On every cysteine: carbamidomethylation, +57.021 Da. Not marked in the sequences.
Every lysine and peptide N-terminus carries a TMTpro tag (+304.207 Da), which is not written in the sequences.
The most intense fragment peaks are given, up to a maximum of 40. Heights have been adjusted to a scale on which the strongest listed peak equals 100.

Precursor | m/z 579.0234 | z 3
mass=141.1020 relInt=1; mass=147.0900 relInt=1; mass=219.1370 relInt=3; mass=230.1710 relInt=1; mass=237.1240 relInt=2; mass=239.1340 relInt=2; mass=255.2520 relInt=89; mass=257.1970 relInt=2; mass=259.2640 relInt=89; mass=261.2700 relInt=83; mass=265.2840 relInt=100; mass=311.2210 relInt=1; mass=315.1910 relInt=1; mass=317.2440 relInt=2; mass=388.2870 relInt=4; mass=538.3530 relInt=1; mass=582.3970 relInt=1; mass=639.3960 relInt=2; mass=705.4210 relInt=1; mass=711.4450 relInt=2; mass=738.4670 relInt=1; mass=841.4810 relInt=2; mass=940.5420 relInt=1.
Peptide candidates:
  KEMVTSK	fairly high
Backbone bonds with an ion: 3 of 6; Observed mass: 1734.048 Da; Order not shown by the fragments: K1-M3, S6-K7
Assigned peaks:
m/z 639.3960: y3
m/z 738.4670: y4
m/z 538.3530: y2

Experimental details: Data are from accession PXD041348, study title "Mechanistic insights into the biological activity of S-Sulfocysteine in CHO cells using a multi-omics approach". This sample is of Cricetulus griseus origin. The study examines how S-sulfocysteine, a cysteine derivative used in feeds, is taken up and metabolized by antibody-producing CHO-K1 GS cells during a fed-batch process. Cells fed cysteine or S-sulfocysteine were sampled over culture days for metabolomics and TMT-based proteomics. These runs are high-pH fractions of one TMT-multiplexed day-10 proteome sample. Enzyme: trypsin. MS used: timsTOF Pro.